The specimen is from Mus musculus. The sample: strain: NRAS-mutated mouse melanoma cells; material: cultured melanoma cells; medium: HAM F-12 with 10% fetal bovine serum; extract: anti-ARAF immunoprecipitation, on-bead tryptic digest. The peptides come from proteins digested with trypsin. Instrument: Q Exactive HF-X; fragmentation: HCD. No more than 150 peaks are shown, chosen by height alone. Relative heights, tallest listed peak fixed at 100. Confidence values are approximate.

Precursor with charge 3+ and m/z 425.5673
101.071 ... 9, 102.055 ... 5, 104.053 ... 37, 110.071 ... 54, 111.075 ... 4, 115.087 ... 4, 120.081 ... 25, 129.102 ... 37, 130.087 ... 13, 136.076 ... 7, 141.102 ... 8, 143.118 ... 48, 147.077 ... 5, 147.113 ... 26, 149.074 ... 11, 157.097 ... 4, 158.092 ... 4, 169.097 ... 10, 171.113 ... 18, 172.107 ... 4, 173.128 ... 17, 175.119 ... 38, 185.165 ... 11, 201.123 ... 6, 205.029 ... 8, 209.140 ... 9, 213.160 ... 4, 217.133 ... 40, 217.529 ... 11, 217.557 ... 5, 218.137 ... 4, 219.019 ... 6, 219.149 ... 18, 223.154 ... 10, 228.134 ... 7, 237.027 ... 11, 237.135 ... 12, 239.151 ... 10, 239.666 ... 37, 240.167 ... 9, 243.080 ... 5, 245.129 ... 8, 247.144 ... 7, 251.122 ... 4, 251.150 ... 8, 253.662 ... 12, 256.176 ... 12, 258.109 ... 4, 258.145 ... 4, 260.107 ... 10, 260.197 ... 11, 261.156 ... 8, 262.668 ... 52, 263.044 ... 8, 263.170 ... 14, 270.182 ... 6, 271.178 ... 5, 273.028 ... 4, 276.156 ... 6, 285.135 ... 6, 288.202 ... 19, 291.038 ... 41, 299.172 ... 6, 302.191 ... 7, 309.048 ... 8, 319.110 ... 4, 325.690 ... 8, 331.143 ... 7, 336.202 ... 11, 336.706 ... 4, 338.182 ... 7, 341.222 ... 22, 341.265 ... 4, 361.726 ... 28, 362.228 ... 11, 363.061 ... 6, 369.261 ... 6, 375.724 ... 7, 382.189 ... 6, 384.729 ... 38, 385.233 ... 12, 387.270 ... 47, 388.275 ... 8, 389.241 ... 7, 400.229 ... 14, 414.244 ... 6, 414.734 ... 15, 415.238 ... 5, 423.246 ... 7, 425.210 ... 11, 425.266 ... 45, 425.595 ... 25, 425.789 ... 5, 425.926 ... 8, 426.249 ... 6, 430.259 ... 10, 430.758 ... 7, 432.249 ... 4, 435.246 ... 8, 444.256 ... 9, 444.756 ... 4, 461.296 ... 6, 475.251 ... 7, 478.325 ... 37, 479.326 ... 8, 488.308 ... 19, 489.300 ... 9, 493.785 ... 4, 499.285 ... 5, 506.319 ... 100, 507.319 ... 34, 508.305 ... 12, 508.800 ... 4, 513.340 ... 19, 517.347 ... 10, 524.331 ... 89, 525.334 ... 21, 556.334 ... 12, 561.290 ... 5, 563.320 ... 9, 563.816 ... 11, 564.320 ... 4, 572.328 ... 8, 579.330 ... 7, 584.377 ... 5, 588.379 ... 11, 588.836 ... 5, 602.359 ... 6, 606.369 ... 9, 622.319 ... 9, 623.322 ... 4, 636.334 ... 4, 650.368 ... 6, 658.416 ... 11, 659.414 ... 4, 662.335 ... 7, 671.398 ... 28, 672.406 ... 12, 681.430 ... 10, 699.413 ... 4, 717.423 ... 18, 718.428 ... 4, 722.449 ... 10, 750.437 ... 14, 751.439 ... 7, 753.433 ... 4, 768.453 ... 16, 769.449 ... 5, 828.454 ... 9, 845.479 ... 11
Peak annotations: 147.11 y1, 260.20 y2, 517.35 y4, 588.38 y5, 717.42 y6, 845.48 y7, 423.25 y7^2+, 572.33 y10^2+, 260.11 b2, 331.14 b3, 129.10 y1-18, 130.09 y1-17, 699.41 y6-18, 828.45 y7-17, 414.24 y7-18^2+, 414.73 y7-17^2+, 563.32 y10-18^2+, 563.82 y10-17^2+, 243.08 b2-17, 101.07 imm Q, 102.06 imm E, 104.05 imm M, 415.24 y7-17^2+ M+1, 564.32 y10-17^2+ M+1, 718.43 y6 M+1
Putative peptide: MQAVQEATRLK - 90%
Chemical formula: C53H95N17O17S; Calculated monoisotopic mass: 1273.6813 Da; Mass error: -0.9 ppm; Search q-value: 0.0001; Protein: Plectin (Plec, Q9QXS1); Stretches of unproven order: T8-R9
Likely interfering peptide: VRLHPFHVIR (3+), giving 175.12 y1, 256.18 b2, 288.20 y2, 369.26 b3, 387.27 y3, 506.32 b4, 524.33 y4, 671.40 y5, 750.44 b6, 768.45 y6